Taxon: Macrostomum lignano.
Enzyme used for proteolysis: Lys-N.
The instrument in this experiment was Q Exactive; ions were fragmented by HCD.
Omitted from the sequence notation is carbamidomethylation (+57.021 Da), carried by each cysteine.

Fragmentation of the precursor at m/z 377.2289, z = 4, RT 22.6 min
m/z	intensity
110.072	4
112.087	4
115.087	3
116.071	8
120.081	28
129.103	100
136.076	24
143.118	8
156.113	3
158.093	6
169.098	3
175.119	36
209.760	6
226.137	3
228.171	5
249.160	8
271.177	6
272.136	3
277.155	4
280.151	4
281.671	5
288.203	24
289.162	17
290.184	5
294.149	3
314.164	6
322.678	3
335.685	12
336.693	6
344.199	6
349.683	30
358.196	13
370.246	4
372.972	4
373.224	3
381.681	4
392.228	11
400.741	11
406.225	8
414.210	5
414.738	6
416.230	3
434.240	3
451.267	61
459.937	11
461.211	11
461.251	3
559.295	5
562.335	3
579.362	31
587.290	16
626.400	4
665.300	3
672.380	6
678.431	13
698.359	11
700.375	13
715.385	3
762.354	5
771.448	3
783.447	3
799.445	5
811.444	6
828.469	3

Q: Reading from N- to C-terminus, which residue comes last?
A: R, that is, arginine.

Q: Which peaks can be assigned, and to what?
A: 112.087 imm(R-NH3) | 136.076 imm(Y) | 158.093 y1-NH3+ | 169.098 b2-NH3+ | 175.119 y1+ | 226.137 y3++ | 228.171 int. VK | 249.160 int. YL-CO | 271.177 y2-NH3+ | 277.155 int. YL | 281.671 y4-NH3++ | 288.203 y2+ | 290.184 y4++ | 314.164 b6-NH3++ | 322.678 b6++ | 349.683 b7-NH3++ | 358.196 b7++ | 372.972 precursor-NH3++++ | 373.224 precursor-NH3++++ iso1 | 406.225 b8-NH3++ | 414.738 b8++ | 434.240 y3-NH3+ | 451.267 y3+ | 459.937 y12+++ | 562.335 y4-NH3+ | 579.362 y4+ | 678.431 y5+ | 698.359 b7-NH3+ | 715.385 b7+ | 811.444 b8-NH3+ | 828.469 b8+

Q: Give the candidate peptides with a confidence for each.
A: KGSSRQAIVKYLR (prob. 99%)

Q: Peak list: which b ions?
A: b6, b7 and b8.